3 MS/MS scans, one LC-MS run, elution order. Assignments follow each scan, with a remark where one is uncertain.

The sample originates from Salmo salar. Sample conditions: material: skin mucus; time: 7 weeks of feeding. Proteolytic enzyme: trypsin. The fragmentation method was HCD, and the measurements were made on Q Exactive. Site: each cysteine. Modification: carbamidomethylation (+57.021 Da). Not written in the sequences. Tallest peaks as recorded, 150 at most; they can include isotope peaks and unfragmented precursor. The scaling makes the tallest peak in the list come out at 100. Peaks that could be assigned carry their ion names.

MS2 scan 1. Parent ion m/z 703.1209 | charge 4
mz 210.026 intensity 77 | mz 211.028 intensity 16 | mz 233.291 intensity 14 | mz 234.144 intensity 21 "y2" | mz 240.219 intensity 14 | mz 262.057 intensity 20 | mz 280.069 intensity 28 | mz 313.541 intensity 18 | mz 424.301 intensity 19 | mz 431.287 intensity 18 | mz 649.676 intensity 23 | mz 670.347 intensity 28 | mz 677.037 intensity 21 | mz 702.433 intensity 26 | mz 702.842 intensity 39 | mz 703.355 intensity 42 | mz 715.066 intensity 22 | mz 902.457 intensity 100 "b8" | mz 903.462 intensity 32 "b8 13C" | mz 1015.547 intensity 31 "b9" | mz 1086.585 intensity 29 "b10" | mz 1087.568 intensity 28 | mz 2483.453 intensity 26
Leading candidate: SNIRNMSVIAHVDHGKSTLTDSLVSK
How sure: possible
Observed mass: 2808.454 Da

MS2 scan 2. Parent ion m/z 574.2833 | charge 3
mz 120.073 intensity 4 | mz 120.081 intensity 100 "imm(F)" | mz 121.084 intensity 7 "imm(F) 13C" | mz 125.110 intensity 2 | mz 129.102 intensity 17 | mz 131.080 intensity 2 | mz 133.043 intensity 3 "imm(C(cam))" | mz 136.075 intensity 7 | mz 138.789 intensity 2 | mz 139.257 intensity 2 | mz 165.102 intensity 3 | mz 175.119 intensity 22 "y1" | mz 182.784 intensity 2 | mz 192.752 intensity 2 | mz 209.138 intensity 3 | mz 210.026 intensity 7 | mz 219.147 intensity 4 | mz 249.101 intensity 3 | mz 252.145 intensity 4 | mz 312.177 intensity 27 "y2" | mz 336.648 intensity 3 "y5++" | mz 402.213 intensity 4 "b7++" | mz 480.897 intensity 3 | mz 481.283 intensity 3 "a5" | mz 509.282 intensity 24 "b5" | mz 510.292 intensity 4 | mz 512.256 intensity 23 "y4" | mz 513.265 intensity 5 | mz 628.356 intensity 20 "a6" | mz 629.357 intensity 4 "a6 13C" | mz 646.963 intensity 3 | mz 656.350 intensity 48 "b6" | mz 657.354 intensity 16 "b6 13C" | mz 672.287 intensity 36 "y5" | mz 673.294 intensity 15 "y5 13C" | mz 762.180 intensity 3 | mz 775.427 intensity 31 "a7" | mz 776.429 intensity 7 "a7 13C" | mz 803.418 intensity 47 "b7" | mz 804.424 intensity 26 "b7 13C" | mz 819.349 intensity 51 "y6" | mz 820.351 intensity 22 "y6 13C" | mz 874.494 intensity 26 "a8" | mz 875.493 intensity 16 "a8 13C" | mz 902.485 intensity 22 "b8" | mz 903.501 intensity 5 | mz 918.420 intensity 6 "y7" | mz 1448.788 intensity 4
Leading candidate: RPPSAFFVFCAEHR
How sure: confident
Calculated mass: 1719.8304 Da | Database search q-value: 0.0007 | Observed mass: 1719.828 Da | Stretches of unproven order: R1-A5, A11-E12

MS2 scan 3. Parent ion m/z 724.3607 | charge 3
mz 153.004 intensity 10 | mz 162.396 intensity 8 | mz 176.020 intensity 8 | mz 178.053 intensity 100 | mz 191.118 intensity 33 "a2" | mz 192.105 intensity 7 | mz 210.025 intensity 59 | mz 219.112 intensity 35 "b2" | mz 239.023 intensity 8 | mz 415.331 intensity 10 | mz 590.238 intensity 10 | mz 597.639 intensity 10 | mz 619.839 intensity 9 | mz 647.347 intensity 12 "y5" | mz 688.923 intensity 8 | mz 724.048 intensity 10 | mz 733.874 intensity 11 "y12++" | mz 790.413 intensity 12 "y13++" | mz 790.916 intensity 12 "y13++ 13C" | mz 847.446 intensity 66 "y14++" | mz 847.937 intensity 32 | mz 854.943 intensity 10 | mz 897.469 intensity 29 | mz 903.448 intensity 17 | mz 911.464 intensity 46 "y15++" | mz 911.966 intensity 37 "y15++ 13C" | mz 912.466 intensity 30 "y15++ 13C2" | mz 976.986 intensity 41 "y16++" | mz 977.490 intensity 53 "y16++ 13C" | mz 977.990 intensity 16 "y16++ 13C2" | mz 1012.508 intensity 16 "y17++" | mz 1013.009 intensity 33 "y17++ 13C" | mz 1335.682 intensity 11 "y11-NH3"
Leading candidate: FAMQNLNDRLASYLEMVR
How sure: probable
Calculated mass: 2170.0663 Da | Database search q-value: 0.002 | Observed mass: 2170.060 Da | Stretches of unproven order: N7-Y13, L14-R18